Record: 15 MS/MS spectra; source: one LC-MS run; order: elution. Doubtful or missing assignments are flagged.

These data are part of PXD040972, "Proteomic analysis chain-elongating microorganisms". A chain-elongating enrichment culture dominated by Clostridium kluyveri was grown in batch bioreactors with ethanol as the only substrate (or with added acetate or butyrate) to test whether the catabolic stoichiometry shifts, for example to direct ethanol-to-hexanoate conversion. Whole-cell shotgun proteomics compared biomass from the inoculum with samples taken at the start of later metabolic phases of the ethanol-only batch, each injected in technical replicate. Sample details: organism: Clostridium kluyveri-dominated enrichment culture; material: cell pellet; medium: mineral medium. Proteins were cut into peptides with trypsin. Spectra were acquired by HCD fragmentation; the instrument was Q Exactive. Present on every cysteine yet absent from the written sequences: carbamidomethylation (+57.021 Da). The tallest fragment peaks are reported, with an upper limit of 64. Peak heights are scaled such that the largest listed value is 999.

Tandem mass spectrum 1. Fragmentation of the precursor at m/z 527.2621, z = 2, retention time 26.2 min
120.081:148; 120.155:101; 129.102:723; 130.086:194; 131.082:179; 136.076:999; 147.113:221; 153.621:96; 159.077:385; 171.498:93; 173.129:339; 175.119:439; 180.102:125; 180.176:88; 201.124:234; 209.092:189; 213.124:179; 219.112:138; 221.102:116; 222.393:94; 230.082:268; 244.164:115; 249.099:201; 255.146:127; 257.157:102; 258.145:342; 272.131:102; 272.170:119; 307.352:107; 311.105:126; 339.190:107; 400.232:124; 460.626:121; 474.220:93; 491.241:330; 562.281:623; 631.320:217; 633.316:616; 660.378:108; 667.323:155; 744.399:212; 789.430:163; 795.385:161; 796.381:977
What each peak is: 175.119 -> y1 +R, 491.241 -> y4 +GCV, 562.281 -> y5 +A, 633.316 -> y6 +A, 796.381 -> y7 +Y, 159.077 -> b2 +TG, 258.145 -> b3 +V, 257.157 -> y2-NH3, 474.220 -> y4-NH3, 131.082 -> a2, 136.076 -> imm Y
Call: TGVYAAGCVR (95%)
Mods: only the fixed ones
Molecular formula: C44H72N14O14S
Precursor error: +2.2 ppm
Explained intensity: 48%
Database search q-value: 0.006
Order not fixed by the main ion series: T1-G2, G7-V9

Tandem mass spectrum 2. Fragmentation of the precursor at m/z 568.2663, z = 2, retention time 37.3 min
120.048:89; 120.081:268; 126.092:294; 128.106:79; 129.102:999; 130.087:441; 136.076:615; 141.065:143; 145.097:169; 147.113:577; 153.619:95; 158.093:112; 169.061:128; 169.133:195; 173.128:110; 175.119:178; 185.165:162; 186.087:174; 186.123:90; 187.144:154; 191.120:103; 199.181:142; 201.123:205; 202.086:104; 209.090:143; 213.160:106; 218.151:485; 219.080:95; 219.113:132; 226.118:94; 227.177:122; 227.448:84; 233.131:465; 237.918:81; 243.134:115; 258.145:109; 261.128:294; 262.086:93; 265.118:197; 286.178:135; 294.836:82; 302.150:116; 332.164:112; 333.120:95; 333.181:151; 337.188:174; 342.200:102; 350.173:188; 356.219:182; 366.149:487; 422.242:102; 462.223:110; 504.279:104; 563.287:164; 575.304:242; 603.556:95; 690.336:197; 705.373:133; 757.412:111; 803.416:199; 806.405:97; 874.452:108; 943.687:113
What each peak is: 147.113 -> y1 +K, 218.151 -> y2 +A, 333.181 -> y3 +D, 462.223 -> y4 +E, 575.304 -> y5 +L, 690.336 -> y6 +D, 803.416 -> y7 +L, 186.087 -> b2 +AN, 333.120 -> b3 +M(ox), 129.102 -> y1-H2O, 130.087 -> y1-NH3, 201.123 -> y2-NH3, 169.061 -> b2-NH3, 158.093 -> a2, 342.200 -> internal LDL
Call: ANM(ox)LDLEDAK (98%)
Mods: oxidation on M3
Molecular formula: C46H78N12O19S
Precursor error: -4.1 ppm
Explained intensity: 36%
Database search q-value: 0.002
Order not fixed by the main ion series: A1-N2

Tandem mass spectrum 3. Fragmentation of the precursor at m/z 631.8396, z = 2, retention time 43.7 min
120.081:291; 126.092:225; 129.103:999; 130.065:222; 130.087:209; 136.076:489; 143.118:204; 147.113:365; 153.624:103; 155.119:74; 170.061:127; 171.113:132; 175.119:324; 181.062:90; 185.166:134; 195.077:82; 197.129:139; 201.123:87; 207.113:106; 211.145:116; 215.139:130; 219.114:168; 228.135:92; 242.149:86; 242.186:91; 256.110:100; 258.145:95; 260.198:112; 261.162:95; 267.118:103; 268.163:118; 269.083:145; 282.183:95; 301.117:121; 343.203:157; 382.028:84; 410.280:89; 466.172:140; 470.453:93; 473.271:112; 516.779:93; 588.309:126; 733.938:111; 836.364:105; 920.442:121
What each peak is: none
Call: none found

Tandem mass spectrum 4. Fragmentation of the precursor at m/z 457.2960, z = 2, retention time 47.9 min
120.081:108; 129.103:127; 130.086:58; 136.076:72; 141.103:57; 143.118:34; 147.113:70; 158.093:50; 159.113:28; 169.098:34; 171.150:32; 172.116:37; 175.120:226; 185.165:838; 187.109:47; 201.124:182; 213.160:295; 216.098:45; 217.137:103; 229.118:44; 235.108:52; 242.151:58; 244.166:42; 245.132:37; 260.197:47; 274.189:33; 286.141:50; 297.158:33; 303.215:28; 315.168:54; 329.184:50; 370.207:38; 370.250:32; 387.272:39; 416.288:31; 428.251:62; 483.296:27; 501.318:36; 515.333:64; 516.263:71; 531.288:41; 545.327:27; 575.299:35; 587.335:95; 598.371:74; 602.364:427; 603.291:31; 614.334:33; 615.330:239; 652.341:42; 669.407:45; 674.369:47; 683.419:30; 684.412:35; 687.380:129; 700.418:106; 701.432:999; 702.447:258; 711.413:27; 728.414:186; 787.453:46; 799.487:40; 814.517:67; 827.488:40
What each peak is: 175.120 -> y1 +R, 274.189 -> y2 +V, 387.272 -> y3 +L, 515.333 -> y4 +Q, 602.364 -> y5 +S, 701.432 -> y6 +V, 814.517 -> y7 +I, 213.160 -> b2 +VI, 158.093 -> y1-NH3, 370.250 -> y3-NH3, 683.419 -> y6-H2O, 684.412 -> y6-NH3, 185.165 -> a2, 159.113 -> internal VS-CO, 169.098 -> internal VS-H2O, 187.109 -> internal VS, 216.098 -> internal SQ, 242.151 -> internal QL, 297.158 -> internal VSQ-H2O, 315.168 -> internal VSQ, 329.184 -> internal SQL, 428.251 -> internal IVSQ
Call: VIVSQLVR (99%)
Mods: none
Molecular formula: C41H76N12O11
Precursor error: +2.0 ppm
Explained intensity: 55%
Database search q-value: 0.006
Order not fixed by the main ion series: none

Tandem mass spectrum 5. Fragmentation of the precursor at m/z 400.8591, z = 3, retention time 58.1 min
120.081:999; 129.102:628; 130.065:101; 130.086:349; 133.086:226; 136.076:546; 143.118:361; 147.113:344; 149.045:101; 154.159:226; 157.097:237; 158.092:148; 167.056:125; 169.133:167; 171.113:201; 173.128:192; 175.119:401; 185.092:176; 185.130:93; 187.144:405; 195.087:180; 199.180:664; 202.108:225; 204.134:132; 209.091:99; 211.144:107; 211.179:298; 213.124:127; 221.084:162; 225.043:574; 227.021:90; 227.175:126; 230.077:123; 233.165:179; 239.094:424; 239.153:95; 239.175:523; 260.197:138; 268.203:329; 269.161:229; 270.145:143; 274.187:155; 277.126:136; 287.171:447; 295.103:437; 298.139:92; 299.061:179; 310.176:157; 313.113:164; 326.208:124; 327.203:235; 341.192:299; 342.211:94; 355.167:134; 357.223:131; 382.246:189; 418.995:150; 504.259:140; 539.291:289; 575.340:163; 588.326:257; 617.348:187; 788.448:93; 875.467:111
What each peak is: none
Call: no reliable match

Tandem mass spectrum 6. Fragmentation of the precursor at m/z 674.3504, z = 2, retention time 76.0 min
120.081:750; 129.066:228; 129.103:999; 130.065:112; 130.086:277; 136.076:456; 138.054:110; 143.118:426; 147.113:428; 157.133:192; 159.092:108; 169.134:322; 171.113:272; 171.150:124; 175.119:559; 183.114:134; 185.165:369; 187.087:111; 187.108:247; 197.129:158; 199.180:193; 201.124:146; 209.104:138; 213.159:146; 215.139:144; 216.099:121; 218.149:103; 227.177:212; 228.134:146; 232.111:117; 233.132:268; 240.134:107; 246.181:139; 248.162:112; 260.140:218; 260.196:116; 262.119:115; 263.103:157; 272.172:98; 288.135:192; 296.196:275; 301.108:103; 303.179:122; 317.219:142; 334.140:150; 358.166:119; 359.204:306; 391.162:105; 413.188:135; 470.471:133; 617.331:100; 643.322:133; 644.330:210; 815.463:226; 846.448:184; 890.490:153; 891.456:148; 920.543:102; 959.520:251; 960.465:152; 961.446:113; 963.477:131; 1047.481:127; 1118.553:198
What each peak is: none
Call: none found

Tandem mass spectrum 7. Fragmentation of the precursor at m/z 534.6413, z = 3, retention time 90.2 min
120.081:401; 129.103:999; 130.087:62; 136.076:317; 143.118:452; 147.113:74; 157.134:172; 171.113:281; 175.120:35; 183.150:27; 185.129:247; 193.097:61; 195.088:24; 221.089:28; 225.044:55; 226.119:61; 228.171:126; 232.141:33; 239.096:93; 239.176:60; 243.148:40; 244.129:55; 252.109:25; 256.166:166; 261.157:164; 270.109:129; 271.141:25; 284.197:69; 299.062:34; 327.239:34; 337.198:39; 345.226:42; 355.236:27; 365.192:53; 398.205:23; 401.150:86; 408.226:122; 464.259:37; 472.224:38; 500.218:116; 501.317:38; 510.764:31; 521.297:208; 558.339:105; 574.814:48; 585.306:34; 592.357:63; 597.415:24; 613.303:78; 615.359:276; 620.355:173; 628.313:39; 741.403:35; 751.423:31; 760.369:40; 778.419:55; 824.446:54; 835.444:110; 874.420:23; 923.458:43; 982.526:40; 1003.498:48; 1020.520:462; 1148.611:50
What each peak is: 147.113 -> y1 +K, 615.359 -> y5, 1148.611 -> y10, 574.814 -> y10++, 171.113 -> b2 +GI, 284.197 -> b3 +L, 355.236 -> b4 +A, 129.103 -> y1-H2O, 130.087 -> y1-NH3, 143.118 -> a2, 327.239 -> a4, 120.081 -> imm F
Call: GILAVGTDLFHIFAK (65%)
Probably mixed in: HGGIVGVFGYGGGVIGR, 3+, precursor 534.62. Ions: 175.120 -> y1, 195.088 -> b2, 232.141 -> y2, 252.109 -> b3, 345.226 -> y3, 365.192 -> b4, 464.259 -> b5, 501.317 -> y5, 558.339 -> y6, 620.355 -> b7, 778.419 -> y8, 824.446 -> b9, 835.444 -> y9

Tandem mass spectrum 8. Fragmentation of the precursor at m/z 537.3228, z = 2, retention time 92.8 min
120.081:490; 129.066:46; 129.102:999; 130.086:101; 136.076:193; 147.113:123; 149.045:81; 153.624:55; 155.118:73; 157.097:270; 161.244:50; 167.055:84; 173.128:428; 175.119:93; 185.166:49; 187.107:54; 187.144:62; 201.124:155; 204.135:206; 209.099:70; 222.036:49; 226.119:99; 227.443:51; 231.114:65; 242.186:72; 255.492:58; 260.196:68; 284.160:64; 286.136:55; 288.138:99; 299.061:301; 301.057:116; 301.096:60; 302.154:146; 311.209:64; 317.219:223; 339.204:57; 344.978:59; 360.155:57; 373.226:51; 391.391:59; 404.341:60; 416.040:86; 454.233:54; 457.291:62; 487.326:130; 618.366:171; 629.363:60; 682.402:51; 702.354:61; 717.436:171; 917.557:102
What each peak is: 147.113 -> y1 +K, 204.135 -> y2 +G, 317.219 -> y3 +I, 487.326 -> y5 +GI, 618.366 -> y6 +M, 717.436 -> y7 +V, 917.557 -> y9 +SI, 157.097 -> b2 +GV, 130.086 -> y1-NH3, 187.107 -> y2-NH3, 226.119 -> b3-H2O, 339.204 -> b4-H2O, 129.102 -> a2, 173.128 -> internal SI-CO, 201.124 -> internal SI, 231.114 -> internal VM, 288.138 -> internal VMG, 302.154 -> internal MGI
Call: GVSIVMGIIGK (99%)
Mods: none
Molecular formula: C48H88N12O13S
Precursor error: -0.4 ppm
Explained intensity: 55%
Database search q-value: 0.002
Order not fixed by the main ion series: G1-V2, S3-I4, G7-I8

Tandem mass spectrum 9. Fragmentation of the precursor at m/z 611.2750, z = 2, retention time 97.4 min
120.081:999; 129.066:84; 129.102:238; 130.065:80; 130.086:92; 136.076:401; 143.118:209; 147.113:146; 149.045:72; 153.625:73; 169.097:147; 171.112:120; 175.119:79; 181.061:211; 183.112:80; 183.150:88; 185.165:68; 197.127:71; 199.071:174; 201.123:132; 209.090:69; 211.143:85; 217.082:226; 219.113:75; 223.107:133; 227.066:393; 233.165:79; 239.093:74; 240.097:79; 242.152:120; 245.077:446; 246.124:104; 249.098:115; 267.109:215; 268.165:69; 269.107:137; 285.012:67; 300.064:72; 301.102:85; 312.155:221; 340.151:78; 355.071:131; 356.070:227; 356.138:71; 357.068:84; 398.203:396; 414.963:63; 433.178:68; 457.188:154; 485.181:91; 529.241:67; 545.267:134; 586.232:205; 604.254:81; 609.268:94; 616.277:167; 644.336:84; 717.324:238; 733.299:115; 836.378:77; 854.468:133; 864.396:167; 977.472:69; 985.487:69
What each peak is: 398.203 -> y3 +HEI, 529.241 -> y4 +M, 616.277 -> y5 +S, 717.324 -> y6 +T, 864.396 -> y7 +F, 977.472 -> y8 +I, 245.077 -> b2 +ED, 227.066 -> b2-H2O, 340.151 -> b3-H2O, 217.082 -> a2, 356.138 -> internal SMH, 457.188 -> internal TSMH, 485.181 -> internal SMHE, 120.081 -> imm F
Call: EDIFTSMHEI (95%)
Mods: none
Molecular formula: C53H80N12O19S
Precursor error: -2.4 ppm
Explained intensity: 38%
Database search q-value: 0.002
Order not fixed by the main ion series: E1-D2, H8-I10

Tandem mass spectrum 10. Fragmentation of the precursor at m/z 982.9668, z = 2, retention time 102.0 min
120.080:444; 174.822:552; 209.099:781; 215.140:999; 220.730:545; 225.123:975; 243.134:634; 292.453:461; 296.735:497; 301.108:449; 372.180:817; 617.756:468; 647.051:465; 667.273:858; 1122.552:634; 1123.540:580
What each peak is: 667.273 -> y6, 1122.552 -> y11, 243.134 -> b2 +EL, 372.180 -> b3 +E, 225.123 -> b2-H2O, 215.140 -> a2
Call: ELEMPSGVVTAAICSESGK (60%)

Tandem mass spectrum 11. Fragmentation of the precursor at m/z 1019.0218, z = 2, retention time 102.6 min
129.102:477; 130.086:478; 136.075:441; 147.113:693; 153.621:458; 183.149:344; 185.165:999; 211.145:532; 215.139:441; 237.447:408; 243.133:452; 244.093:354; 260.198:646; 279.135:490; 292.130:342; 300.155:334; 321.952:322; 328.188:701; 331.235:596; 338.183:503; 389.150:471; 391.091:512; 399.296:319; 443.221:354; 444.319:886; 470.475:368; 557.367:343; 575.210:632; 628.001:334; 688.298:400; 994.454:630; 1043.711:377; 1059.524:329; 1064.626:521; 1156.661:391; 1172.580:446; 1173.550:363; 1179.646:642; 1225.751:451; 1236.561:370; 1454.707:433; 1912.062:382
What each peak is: 147.113 -> y1 +K, 260.198 -> y2 +L, 331.235 -> y3 +A, 444.319 -> y4 +I, 328.188 -> b3 +VLD, 129.102 -> y1-H2O, 130.086 -> y1-NH3, 185.165 -> a2, 244.093 -> internal DAG, 300.155 -> internal LDA, 136.075 -> imm Y
Call: VLDAGQCNDSYSLAVIALK (90%)
Mods: only the fixed ones
Molecular formula: C88H145N23O30S
Precursor error: +2.1 ppm
Explained intensity: 33%
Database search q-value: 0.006
Order not fixed by the main ion series: V1-D3, A4-V15

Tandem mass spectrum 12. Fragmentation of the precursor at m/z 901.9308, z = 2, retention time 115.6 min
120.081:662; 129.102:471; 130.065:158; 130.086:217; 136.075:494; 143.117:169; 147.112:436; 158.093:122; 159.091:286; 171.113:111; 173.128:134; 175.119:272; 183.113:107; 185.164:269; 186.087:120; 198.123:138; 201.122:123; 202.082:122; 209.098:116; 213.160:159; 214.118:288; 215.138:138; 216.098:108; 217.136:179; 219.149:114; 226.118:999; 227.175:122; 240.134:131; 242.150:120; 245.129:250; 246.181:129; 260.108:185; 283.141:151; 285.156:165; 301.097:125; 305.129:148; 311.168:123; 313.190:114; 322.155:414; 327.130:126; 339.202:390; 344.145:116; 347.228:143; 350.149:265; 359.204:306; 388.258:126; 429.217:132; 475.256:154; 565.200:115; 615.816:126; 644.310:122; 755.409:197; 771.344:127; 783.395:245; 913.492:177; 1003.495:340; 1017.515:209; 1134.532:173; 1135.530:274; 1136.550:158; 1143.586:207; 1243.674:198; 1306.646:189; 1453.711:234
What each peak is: 175.119 -> y1 +R, 359.204 -> y3 +PS, 755.409 -> y6 +PWL, 913.492 -> y8 +SA, 1143.586 -> y10 +TE, 1306.646 -> y11 +Y, 1453.711 -> y12 +F, 350.149 -> b2 +WY, 158.093 -> y1-NH3, 245.129 -> y2-NH3, 322.155 -> a2, 120.081 -> imm F, 136.075 -> imm Y, 159.091 -> imm W
Call: WYFYTESAPWLPSR (90%)
Mods: none
Molecular formula: C89H115N19O22
Precursor error: +0.4 ppm
Explained intensity: 30%
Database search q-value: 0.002
Order not fixed by the main ion series: W1-Y2, T5-E6, S7-A8, P9-L11, P12-S13

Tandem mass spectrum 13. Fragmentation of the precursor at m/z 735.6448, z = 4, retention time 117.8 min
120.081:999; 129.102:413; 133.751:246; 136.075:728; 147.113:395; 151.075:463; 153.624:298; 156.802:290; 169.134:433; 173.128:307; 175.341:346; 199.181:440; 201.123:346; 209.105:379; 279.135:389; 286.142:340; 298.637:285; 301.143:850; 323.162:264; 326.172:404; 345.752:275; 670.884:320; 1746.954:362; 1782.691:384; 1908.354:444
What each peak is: none
Call: no peptide assigned

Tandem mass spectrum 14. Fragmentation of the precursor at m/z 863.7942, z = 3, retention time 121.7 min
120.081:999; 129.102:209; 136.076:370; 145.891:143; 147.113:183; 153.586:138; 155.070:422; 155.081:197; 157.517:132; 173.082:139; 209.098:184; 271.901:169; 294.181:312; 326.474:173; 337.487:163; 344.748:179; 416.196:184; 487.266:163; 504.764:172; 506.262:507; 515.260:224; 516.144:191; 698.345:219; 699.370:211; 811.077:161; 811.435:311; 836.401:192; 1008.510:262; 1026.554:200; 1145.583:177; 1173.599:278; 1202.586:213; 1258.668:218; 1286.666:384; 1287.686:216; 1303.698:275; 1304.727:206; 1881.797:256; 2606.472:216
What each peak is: 147.113 -> y1 +K, 294.181 -> y2 +F, 506.262 -> y4 +PD, 1303.698 -> y12, 698.345 -> b6, 811.435 -> b7 +L, 1173.599 -> b10 +QSF, 1286.666 -> b11 +I, 129.102 -> y1-H2O, 1008.510 -> b9-H2O, 504.764 -> b9-H2O++, 155.081 -> internal PG, 416.196 -> internal PGFN, 515.260 -> internal PGFNV, 120.081 -> imm F
Call: RPTVEDLQSFIPGFNVIAVPDFK (90%)
Mods: none
Molecular formula: C121H185N29O34
Precursor error: -1.2 ppm
Explained intensity: 49%
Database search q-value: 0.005
Order not fixed by the main ion series: R1-D6, Q8-F10, P12-V19, P20-D21

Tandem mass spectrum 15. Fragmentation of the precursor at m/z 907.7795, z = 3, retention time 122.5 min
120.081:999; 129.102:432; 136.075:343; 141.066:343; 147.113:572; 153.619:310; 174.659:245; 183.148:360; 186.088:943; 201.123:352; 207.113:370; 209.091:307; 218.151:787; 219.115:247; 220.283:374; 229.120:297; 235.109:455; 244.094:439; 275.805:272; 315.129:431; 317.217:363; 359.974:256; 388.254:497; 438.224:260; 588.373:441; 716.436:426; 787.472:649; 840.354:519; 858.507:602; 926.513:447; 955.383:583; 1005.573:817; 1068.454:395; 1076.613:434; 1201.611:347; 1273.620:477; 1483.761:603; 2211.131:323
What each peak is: none
Call: unassigned